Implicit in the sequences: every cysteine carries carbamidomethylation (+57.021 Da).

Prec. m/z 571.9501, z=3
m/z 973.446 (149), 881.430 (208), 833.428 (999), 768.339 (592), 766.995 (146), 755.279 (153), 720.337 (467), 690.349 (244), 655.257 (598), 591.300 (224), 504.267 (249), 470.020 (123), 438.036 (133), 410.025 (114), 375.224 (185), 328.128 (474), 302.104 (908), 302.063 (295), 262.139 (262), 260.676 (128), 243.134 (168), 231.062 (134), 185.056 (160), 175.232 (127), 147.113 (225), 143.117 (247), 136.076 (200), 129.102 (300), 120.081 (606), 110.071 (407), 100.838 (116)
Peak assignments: y1 +K at 147.113; y2 +D at 262.139; y3 +L at 375.224; y4 +E at 504.267; y5 +S at 591.300; y6 +E at 720.337; y7 +L at 833.428; b6 at 655.257; b6^2 at 328.128; b7 +L at 768.339; b8 +L at 881.430; y1-H2O at 129.102; internal LE at 243.134; H immonium at 110.071
Rank 1: HPSADM(ox)LLLESELDK
Probability: 99%
Modified residues: oxidation on M6; Calculated monoisotopic mass: 1712.8291 Da; Share of listed intensity explained: 57%; Backbone bonds with an ion: 9 of 14; From protein: Probable fructokinase-7 (At5g51830, Q9FLH8); Taxon: Arabidopsis thaliana; Order not fixed by the main ion series: H1-M6

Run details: Material from Arabidopsis thaliana was analysed. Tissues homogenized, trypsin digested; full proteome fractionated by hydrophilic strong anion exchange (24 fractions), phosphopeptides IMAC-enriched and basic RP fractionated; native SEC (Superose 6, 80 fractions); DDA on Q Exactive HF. Digested with trypsin. How were the spectra acquired? On Q Exactive HF, using HCD.